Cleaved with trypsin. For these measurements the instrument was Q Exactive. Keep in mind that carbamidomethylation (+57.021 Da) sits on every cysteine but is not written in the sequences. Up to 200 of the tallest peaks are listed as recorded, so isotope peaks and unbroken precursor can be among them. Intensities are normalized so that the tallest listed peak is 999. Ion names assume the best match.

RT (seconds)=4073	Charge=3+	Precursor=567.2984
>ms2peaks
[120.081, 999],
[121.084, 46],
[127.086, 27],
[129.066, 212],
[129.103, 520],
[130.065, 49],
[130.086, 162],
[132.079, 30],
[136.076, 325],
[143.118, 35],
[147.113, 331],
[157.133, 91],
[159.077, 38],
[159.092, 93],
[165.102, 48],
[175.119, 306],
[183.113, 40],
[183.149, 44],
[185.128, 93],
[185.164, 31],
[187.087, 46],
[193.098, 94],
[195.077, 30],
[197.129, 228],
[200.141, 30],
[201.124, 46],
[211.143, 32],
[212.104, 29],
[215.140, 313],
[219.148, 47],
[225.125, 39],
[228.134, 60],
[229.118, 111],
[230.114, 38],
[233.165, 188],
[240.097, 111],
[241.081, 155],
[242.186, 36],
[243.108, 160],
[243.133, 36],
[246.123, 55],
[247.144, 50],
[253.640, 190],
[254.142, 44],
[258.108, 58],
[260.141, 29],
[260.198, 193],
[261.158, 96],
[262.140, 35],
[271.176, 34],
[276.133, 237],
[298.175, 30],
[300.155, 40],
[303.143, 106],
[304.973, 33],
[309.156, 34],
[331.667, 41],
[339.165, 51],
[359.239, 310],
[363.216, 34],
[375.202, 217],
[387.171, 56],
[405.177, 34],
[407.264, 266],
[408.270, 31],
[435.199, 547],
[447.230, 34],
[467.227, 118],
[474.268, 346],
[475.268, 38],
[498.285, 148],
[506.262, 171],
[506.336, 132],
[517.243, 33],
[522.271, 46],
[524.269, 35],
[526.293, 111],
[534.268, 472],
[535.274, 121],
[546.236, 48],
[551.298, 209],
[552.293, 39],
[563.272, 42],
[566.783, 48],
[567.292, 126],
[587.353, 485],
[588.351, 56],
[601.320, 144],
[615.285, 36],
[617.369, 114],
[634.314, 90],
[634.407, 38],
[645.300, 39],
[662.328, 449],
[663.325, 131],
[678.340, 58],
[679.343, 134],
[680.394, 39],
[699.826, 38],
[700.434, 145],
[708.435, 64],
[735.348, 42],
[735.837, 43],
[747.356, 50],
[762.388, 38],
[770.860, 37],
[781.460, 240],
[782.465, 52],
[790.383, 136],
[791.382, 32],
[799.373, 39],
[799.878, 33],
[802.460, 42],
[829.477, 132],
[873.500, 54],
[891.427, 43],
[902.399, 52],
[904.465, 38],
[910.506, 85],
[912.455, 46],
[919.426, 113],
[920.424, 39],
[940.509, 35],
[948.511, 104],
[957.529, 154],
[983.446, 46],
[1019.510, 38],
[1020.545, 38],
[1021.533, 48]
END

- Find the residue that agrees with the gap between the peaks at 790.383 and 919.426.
  Taking the difference yields 129.043, in agreement with glutamate (E), residue mass 129.043.

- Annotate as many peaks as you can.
  immonium F	120.081
immonium F 13C	121.084
y1-H2O	129.103
y1-NH3	130.086
immonium Y	136.076
y1	147.113
y2-H2O	242.186
y2	260.198
b2-NH3	303.143
b5(2+)	331.667
FQV internal	375.202
QEF internal	405.177
y3	407.264
y3 13C	408.270
b3	435.199
y4	506.336
b4-NH3	517.243
FQVF internal	522.271
b4	534.268
b4 13C	535.274
y5-NH3	617.369
b5-NH3	645.300
b5	662.328
b5 13C	663.325
a6	762.388
y6	781.460
y6 13C	782.465
b6	790.383
b6 13C	791.382
a7	891.427
b7-NH3	902.399
y7	910.506
b7	919.426
b7 13C	920.424
y8-H2O	1020.545
y8-NH3	1021.533

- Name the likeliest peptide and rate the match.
  YRDVQQEFQVFLK [99%]
Apparently also in the isolation window: EINQMKQEILDAIR (3+), giving y1 175.119, b2 243.133, y3 359.239, y4 474.268, y5 587.353, y6 700.434, y7 829.477